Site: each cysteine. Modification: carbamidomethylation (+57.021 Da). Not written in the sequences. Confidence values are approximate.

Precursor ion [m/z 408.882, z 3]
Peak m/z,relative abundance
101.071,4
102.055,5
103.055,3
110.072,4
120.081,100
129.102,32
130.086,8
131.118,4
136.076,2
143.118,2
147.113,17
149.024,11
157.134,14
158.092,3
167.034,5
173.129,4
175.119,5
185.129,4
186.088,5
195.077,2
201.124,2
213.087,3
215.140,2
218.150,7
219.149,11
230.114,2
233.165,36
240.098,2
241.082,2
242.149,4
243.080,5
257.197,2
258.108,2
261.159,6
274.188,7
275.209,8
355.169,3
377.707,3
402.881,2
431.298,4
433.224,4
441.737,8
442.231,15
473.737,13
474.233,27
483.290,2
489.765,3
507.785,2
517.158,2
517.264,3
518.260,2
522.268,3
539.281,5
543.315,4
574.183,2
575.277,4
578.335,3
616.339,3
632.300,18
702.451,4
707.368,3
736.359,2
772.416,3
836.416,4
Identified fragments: 147.113 -> y(1), 275.209 -> y(2), 431.298 -> y(4), 578.335 -> y(5), 707.368 -> y(6), 836.416 -> y(7), 539.281 -> y(9)(2+), 261.159 -> b(2), 518.260 -> b(4), 129.102 -> y(1)-H2O, 130.086 -> y(1)-NH3, 257.197 -> y(2)-H2O, 772.416 -> y(7)-CH4SO, 473.737 -> y(8)-H2O(2+), 474.233 -> y(8)-NH3(2+), 233.165 -> a(2), 402.881 -> p-H2O(3+), 230.114 -> int. QE-CO, 240.098 -> int. QE-H2O, 242.149 -> int. LQ, 258.108 -> int. QE, 101.071 -> imm(Q), 102.055 -> imm(E), 120.081 -> imm(F)
Interpretation: FLQEEM(+15.99)GVKK (prob. 99%)
Modified residues: oxidation on M6
Share of listed intensity explained: 60%
Protein: Isocitrate dehydrogenase [NADP] (icd, A0AAW9D094)
Protein positions: 180-189
Protein's organism: Burkholderia thailandensis
Stretches of unproven order: G7-V8

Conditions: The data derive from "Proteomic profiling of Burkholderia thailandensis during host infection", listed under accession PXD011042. Organisms in this study: Homo sapiens and Burkholderia thailandensis. Sample details: extract: total lysate (input); fraction: gel band 9. Digestion was done with trypsin. Mass spectrometer used: Q Exactive.